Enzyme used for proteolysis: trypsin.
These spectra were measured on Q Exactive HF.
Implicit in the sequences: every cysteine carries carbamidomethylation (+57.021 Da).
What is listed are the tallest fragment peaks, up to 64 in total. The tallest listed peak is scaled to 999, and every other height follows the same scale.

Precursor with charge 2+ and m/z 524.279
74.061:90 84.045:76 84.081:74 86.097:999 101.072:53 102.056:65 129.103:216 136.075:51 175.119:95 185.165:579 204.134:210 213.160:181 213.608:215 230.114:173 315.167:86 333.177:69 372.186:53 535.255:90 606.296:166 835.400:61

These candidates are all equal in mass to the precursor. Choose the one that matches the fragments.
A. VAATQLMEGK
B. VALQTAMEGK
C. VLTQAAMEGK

The answer is C, VLTQAAMEGK.

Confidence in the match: 99%
Assignments: {"74.061": "imm. T", "84.045": "imm. E-H2O", "84.081": "imm. K-NH3", "86.097": "imm. L/I", "101.072": "imm. Q", "102.056": "imm. E", "129.103": "y1-H2O", "185.165": "a2", "204.134": "y2", "213.160": "b2", "230.114": "int. TQ", "315.167": "y3-H2O", "333.177": "y3", "372.186": "int. TQAA", "535.255": "y5", "606.296": "y6", "835.400": "y8"}